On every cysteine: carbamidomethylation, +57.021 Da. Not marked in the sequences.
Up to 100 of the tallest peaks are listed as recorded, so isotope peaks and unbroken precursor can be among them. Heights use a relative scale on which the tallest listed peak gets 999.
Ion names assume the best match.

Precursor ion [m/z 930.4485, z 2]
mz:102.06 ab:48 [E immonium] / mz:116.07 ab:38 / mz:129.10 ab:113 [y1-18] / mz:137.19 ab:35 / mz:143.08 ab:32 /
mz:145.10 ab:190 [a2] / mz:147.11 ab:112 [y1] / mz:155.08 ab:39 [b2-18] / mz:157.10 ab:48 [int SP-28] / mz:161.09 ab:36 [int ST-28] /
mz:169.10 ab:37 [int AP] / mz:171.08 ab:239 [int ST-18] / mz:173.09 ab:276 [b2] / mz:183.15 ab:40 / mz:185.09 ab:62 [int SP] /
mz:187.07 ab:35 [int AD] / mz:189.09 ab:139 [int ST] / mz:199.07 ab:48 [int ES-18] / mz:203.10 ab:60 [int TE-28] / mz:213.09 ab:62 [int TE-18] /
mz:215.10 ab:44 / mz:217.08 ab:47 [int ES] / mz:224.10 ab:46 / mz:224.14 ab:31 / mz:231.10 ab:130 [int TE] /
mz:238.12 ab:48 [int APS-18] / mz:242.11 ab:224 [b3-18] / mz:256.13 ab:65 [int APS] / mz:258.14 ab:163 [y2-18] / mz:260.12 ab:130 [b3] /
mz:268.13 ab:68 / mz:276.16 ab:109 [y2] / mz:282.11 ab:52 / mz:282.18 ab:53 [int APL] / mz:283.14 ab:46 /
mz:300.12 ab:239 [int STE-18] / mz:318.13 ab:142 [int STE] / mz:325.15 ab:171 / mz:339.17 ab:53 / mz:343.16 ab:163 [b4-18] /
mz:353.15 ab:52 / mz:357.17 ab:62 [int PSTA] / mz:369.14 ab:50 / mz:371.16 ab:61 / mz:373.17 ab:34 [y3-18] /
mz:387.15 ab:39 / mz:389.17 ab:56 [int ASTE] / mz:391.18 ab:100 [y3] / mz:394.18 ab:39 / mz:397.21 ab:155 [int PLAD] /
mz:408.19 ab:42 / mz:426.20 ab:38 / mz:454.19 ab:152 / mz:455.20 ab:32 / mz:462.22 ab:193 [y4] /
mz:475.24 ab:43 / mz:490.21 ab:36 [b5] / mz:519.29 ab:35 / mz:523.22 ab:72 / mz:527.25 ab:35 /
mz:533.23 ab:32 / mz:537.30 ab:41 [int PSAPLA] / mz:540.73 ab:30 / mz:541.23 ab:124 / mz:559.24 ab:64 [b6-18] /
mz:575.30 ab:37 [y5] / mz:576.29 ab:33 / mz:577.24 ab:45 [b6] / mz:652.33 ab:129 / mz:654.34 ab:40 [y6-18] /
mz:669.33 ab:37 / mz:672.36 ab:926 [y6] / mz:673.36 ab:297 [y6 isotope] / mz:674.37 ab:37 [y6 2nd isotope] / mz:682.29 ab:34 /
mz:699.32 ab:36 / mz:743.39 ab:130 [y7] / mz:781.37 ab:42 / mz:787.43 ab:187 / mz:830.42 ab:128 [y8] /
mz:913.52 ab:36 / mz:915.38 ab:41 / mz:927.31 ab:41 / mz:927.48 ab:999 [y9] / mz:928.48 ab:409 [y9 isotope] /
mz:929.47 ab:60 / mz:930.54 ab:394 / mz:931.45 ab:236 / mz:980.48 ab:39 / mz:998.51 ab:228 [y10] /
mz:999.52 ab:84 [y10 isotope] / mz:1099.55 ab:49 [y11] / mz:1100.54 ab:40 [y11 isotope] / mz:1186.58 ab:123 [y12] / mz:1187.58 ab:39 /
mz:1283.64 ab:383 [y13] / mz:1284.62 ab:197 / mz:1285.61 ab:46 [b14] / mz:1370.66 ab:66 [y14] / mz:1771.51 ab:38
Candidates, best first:
- TASTESPSTAPSAPLADEK (confident, 99%)
Formula: C77H126N20O33
Monoisotopic mass: 1858.8796 Da
Mass error: +1.5 ppm
Explained intensity: 71%
Bonds covered: 16 of 18
Organism: Neurospora crassa

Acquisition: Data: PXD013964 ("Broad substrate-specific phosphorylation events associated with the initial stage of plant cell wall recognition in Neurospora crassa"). The analysed material came from Neurospora crassa. Recorded for this sample: strain: FGSC 2489; genotype: wild type; medium: Vogel's salts, pre-grown on 2% sucrose; treatment: glucomannodextrins; dose: 2 mM; time: 2 minute. Proteins were subjected to digestion with trypsin. Spectrometer: Q Exactive.